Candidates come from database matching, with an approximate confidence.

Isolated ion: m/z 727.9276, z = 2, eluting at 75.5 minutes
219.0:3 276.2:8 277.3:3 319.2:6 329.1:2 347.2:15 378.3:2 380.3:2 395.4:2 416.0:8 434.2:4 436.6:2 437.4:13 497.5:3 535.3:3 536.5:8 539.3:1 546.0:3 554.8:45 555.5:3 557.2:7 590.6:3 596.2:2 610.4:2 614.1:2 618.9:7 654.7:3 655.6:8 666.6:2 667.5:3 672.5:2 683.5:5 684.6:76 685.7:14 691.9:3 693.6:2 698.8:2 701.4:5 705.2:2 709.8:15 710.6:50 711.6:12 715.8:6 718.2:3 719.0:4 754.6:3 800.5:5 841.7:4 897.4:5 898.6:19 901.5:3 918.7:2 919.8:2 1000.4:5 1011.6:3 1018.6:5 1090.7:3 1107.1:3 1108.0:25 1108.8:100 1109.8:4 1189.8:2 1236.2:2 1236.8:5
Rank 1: HQIYLDQLILAK [0.90]
Modified residues: none | Molecular formula: C68H111N17O18 | Mass error: +7.8 ppm | Bonds covered: 3 of 11 | From protein: Guanine nucleotide exchange factor subunit RIC1 (RIC1, P40395) | Position in protein: 827-838 | Taxon: Saccharomyces cerevisiae | Measured neutral mass: 1453.841 Da
Fragment matches: 898.6 (b7); 655.6 (b5); 800.5 (y7); 1011.6 (b8); 667.5 (y6-H2O)

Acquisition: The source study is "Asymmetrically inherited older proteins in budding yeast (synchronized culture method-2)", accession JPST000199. The analysed material came from Saccharomyces cerevisiae. The sample: run type: fraction series; material: mother cells; time: one synchronized cell cycle from virgin G1 cells; fraction: 21. Cleaved with trypsin. Acquisition instrument: LTQ Orbitrap. MS2 resolution: low (0.5 m/z tolerance).